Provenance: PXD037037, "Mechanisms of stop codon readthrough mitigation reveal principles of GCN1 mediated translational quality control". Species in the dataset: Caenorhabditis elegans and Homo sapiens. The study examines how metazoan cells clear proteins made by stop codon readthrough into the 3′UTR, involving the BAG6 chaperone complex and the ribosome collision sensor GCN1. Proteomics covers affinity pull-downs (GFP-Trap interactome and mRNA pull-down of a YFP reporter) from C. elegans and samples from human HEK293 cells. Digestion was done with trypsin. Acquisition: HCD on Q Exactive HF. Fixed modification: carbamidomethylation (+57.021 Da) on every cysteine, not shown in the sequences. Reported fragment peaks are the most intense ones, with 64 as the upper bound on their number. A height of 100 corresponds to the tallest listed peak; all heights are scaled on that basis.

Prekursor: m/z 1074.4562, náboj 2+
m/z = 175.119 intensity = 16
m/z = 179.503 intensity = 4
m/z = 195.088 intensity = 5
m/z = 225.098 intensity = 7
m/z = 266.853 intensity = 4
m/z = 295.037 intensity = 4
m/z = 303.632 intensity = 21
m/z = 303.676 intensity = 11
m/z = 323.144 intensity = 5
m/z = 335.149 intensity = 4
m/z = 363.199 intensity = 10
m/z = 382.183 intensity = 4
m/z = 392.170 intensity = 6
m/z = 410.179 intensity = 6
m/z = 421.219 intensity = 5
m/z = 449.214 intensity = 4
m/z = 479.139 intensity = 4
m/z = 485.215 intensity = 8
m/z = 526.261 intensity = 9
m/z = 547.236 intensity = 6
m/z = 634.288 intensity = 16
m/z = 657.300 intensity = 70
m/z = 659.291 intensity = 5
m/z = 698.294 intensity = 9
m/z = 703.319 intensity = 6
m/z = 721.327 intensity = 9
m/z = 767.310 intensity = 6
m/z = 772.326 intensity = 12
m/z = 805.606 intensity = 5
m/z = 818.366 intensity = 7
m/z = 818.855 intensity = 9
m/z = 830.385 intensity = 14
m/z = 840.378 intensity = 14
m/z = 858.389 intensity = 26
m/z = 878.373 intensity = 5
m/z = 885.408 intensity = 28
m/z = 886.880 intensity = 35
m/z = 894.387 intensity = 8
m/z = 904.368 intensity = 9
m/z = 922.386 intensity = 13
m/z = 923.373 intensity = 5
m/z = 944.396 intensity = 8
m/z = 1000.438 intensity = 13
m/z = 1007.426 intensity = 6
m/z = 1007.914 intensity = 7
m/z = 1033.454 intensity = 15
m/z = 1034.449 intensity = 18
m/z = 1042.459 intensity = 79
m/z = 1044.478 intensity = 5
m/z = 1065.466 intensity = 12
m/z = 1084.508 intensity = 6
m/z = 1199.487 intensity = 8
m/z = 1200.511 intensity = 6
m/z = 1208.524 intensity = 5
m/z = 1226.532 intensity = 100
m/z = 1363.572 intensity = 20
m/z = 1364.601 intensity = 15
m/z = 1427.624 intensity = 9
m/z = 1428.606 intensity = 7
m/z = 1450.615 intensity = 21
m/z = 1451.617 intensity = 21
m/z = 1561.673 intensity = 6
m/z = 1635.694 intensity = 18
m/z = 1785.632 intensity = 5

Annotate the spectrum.
175.119 y1 +R; 363.199 y3 +ST; 526.261 y4 +Y; 657.300 y5 +M; 772.326 y6 +D; 885.408 y7 +I; 1000.438 y8 +D; 1226.532 y10 +PE; 1363.572 y11 +H; 1450.615 y12 +S; 1635.694 y14 +GQ; 818.366 y14²⁺; 886.880 y15²⁺ +H; 944.396 y16²⁺ +D; 698.294 b6; 922.386 b8 +SH; 1208.524 y10-H2O; 1561.673 y13-NH3; 878.373 y15-NH3²⁺; 449.214 b4-CH4SO; 634.288 b6-CH4SO; 721.327 b7-CH4SO; 767.310 b7-H2O; 904.368 b8-H2O; 894.387 a8; 1042.459 prec-CH4SO²⁺; 1065.466 prec-H2O²⁺; 195.088 internal HG; 225.098 internal SH; 323.144 internal HGQ; 410.179 internal HGQS; 1451.617 y12 13C

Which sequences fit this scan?
1. LM[Oxidation]DHGQSHPEDIDMYSTR, 99%

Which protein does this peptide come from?
MICOS complex subunit MIC27 (APOOL, Q6UXV4, Homo sapiens), residues 250 to 267.

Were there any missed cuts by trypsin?
Zero missed sites.

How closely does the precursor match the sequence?
m/z (calc) = 1074.4597; error = -3.2 ppm.

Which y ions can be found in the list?
y1, y3, y4, y5, y6, y7, y8, y10, y11, y12, y14, y15 and y16.